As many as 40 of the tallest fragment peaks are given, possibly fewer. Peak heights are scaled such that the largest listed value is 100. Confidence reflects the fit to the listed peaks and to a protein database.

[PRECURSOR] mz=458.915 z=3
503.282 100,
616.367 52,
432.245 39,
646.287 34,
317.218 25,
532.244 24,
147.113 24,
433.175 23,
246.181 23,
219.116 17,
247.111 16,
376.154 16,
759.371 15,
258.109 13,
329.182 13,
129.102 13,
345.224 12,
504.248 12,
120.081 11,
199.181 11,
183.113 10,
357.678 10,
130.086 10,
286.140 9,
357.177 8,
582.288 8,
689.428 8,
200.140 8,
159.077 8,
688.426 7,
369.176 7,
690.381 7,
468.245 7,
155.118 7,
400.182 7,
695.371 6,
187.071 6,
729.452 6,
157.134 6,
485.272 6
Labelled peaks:
147.113 → y1
246.181 → y2
317.218 → y3
432.245 → y4
503.282 → y5
616.367 → y6
729.452 → y7
247.111 → b2
376.154 → b3
433.175 → b4
532.244 → b5
646.287 → b6
759.371 → b7
129.102 → y1-H2O
130.086 → y1-NH3
183.113 → b2-CH4SO
369.176 → b4-CH4SO
468.245 → b5-CH4SO
582.288 → b6-CH4SO
695.371 → b7-CH4SO
219.116 → a2
504.248 → a5
159.077 → internal EG-CO
187.071 → internal EG
258.109 → internal AN(deam)A
286.140 → internal VEG
357.177 → internal AN(deam)AV
400.182 → internal EGVN
Possible identities: {"M(ox)VEGVNILAN(deam)AVK": "high"}
PTMs: oxidation on M1 and deamidation on N10; Explained intensity: 84%; Cleavages seen: 11 of 12; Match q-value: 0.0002; Source protein: Chaperonin GroEL (groEL, Q0KDR7); Organism: Cupriavidus necator; Observed mass: 1373.723 Da; Order taken from the database: M1-V2

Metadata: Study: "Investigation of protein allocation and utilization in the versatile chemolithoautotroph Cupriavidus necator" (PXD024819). The sample was sourced from Cupriavidus necator H16. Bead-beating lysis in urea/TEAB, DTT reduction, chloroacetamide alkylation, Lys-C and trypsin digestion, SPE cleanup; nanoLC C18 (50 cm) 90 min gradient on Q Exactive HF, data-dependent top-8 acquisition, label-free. Conditions of this sample: strain: H16 (DSM 428); genome: GCA_000009285.2; material: whole cells; setting: chemostat steady state; medium: minimal medium, ammonium limitation (fructose carbon source); dilution rate: 0.20 per hour. The proteins had been digested by trypsin. Recorded with HCD fragmentation (instrument: Q Exactive HF).